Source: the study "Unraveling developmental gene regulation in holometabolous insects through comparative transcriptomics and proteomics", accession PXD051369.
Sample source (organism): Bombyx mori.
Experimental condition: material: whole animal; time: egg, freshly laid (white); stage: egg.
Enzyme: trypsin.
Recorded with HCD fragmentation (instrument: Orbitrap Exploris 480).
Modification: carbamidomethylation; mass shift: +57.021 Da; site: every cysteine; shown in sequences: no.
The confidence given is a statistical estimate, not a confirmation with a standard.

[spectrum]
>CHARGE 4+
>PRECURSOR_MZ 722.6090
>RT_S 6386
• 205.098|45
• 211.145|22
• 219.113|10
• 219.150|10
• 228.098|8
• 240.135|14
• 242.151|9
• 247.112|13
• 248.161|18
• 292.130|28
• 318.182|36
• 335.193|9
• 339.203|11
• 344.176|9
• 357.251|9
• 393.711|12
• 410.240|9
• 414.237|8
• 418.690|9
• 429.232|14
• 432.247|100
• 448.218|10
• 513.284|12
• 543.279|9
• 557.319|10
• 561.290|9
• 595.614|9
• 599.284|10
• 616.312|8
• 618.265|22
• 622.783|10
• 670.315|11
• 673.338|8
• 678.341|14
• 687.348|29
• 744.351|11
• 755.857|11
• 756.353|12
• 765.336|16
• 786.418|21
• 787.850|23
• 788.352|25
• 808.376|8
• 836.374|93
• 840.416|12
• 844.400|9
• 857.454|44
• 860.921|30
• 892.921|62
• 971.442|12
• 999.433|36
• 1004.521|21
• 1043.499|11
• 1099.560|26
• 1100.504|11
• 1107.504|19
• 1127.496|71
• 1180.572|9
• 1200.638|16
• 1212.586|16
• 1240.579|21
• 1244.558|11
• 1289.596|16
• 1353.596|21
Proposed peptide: IGYNPAAVAFVPISGWHGDNM(ox)LEPSTK
Confidence: 99%
Chemical formula: C131H195N33O39S
Fragment assignments:
- int. PAA, 240.135
- int. AAV, 242.151
- y2, 248.161
- int. VAF, 318.182
- y3, 335.193
- int. PAAV, 339.203
- int. PAAVA, 410.240
- y4-H2O, 414.237
- y4, 432.247
- b4, 448.218
- y5-H2O, 543.279
- y5, 561.290
- y16^3, 595.614
- b6-NH3, 599.284
- b6, 616.312
- y11^2, 622.783
- b7-NH3, 670.315
- int. PISGWH, 678.341
- b7, 687.348
- y14-CH4SO^2, 755.857
- y14-CH4SO^2 isotope, 756.353
- b8, 786.418
- y14^2, 787.850
- y14^2 isotope, 788.352
- y15^2, 844.400
- b9, 857.454
- y16-CH4SO^2, 860.921
- y16^2, 892.921
- b10, 1004.521
- y10-CH4SO, 1043.499
- y10, 1107.504
- b12, 1200.638
- y11, 1244.558